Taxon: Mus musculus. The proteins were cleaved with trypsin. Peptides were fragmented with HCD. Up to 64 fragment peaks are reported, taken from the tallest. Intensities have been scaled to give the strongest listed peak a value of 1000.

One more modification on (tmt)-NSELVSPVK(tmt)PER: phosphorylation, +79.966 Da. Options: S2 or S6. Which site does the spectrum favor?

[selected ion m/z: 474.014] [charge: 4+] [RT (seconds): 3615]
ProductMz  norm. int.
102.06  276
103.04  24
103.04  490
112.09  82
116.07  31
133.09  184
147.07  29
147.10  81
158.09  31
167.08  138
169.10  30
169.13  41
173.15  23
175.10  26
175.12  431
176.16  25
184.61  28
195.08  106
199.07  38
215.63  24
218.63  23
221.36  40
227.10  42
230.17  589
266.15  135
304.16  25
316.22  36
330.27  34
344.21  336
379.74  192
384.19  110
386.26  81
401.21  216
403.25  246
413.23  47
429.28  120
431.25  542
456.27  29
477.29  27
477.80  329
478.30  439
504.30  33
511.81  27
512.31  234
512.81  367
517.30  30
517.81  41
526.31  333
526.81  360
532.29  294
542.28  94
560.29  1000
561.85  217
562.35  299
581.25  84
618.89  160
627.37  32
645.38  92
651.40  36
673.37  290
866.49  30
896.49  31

S6 accounts for b2 at 431.25, b3 at 560.29 and b4 at 673.37, which S2 cannot do. Site assignment: S6 ((tmt)-NSELVS(ph)PVK(tmt)PER).

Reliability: confident, 99%
Ion assignments:
102.06	imm(E)
112.09	imm(R-NH3)
158.09	y1-NH3
175.12	y1
227.10	int(PE)
230.17	cleaved tag
304.16	y2
316.22	a1
344.21	b1
379.74	y4++
384.19	y3-NH3
401.21	y3
403.25	a2
413.23	b2-H2O
429.28	y5++
431.25	b2
477.80	y6++
512.31	y7-H3PO4++
532.29	a3
542.28	b3-H2O
560.29	b3
561.85	y8-H3PO4++
562.35	y8-H3PO4++ isotope
645.38	a4
673.37	b4